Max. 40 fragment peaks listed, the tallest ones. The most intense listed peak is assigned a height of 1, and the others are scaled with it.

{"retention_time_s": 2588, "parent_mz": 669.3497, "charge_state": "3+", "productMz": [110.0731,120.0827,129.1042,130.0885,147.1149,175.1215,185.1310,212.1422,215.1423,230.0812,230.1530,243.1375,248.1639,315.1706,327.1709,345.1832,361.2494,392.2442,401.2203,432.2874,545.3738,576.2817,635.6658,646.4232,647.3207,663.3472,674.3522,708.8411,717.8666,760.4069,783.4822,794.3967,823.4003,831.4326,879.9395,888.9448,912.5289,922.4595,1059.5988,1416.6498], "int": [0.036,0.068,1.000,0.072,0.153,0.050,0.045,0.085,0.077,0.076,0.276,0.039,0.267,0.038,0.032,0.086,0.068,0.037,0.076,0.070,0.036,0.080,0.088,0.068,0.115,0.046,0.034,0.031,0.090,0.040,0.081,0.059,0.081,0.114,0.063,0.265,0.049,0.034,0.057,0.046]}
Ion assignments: y1 +K = 147.1149 | y2 +T = 248.1639 | y3 +I = 361.2494 | y4 +A = 432.2874 | y5 +L = 545.3738 | y6 +T = 646.4232 | y7 +H = 783.4822 | y7^2+ = 392.2442 | y8 +E = 912.5289 | y9 +F = 1059.5988 | y11^2+ +C[Carbamidomethyl]Q = 674.3522 | y12^2+ +S = 717.8666 | y15^2+ +GGL = 831.4326 | y16^2+ +D = 888.9448 | y17^3+ +K = 635.6658 | b2 +TK = 230.1530 | b3 +D = 345.1832 | b15^2+ = 823.4003 | b16^2+ +I = 879.9395 | y1-H2O = 129.1042 | y1-NH3 = 130.0885 | b2-H2O = 212.1422 | b3-H2O = 327.1709 | precursor-H2O^3+ = 663.3472 | internal-LA = 185.1310 | internal-TL = 215.1423 | internal-DGG = 230.0812 | internal-GGLS = 315.1706 | imm(H) = 110.0731 | imm(F) = 120.0827
Match: TKDGGLSC[Carbamidomethyl]QFEHTLAITK
Conf.: 50%
Competing matches: TKDGGISC[Carbamidomethyl]QFEHTLAITK, 50%
Neutral mass: 2005.027 Da

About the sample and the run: The sample: material: bacterial cells; medium: meat simulation medium; time: exponential growth phase. Proteins were digested with trypsin. MS/MS on Q Exactive HF-X, fragmentation by HCD.